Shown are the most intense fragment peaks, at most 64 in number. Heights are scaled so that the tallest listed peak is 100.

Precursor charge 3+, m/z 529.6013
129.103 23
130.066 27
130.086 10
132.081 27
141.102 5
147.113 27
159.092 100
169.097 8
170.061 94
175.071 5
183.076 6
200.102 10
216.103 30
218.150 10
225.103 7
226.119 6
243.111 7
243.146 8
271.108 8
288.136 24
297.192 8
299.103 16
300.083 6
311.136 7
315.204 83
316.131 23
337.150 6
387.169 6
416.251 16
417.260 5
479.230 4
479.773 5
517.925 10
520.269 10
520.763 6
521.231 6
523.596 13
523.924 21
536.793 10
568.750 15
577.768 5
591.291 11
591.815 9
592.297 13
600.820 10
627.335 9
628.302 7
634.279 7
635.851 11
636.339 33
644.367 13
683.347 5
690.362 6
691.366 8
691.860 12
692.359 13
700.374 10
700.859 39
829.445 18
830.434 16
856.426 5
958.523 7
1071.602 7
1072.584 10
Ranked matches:
  WEAQNKGQ(deam)DLTPAK, fairly confident, 85%
  WEAQN(deam)KGQDLTPAK, doubtful, 10%
Elemental formula: C69H107N19O24
Calculated monoisotopic mass: 1585.7736 Da
Backbone bonds with an ion: 11 of 13
Neutral mass: 1585.782 Da
Residues whose order the peaks leave open: G7-Q8, D9-L10
Fragment ions (first sequence):
129.103 23 y1-H2O
130.066 27 ?
130.086 10 y1-NH3
132.081 27 ?
141.102 5 int(PA-CO)
147.113 27 y1
159.092 100 immonium W
169.097 8 int(PA)
170.061 94 ?
175.071 5 ?
183.076 6 ?
200.102 10 int(AQ)
216.103 30 ?
218.150 10 y2
225.103 7 ?
226.119 6 ?
243.111 7 int(QN)
243.146 8 int(NK)
271.108 8 ?
288.136 24 a2
297.192 8 y3-H2O
299.103 16 ?
300.083 6 ?
311.136 7 ?
315.204 83 y3
316.131 23 b2
337.150 6 ?
387.169 6 b3
416.251 16 y4
417.260 5 ?
479.230 4 ?
479.773 5 y9 2+
517.925 10 ?
520.269 10 ?
520.763 6 ?
521.231 6 b9-NH3 2+
523.596 13 precursor-H2O 3+
523.924 21 precursor-NH3 3+
536.793 10 y10 2+
568.750 15 ?
577.768 5 b10-NH3 2+
591.291 11 ?
591.815 9 y11-H2O 2+
592.297 13 y11-NH3 2+
600.820 10 y11 2+
627.335 9 y6-NH3
628.302 7 ?
634.279 7 ?
635.851 11 ?
636.339 33 y12 2+
644.367 13 y6
683.347 5 ?
690.362 6 ?
691.366 8 ?
691.860 12 y13-H2O 2+
692.359 13 y13-NH3 2+
700.374 10 ?
700.859 39 y13 2+
829.445 18 ?
830.434 16 y8
856.426 5 ?
958.523 7 y9
1071.602 7 ?
1072.584 10 y10

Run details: Sampled organism(s): Homo sapiens. The peptides come from proteins digested with trypsin. Spectra were acquired by HCD fragmentation.